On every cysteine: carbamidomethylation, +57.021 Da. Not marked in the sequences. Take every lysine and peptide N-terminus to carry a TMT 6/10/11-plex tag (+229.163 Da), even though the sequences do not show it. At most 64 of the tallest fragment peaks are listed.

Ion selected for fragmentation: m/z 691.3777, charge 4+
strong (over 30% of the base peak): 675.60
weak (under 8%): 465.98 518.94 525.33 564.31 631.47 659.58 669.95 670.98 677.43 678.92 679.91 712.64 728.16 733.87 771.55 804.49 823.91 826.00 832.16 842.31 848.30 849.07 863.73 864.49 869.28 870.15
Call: EKLTFM(ox)EEEDKDLYIR
ID confidence: 0.90
Close rivals: nothing close
Modified residues: oxidation on M6; Matched intensity: 5%; Neutral mass: 2761.482 Da
Labelled peaks:
518.94,y(6)++
564.31,y(4)+

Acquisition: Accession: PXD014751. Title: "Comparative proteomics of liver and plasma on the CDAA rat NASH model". The sample derives from Rattus norvegicus. Conditions of this sample: strain: Han Wistar (RjHan:WI); time: 12 weeks on diet; diet: CDAA and CSAA animals mixed in one TMT plex. Protease: trypsin. Instrument used: Orbitrap Fusion Lumos. Fragmentation used: CID. Expect fragment mass errors of up to 0.5 m/z.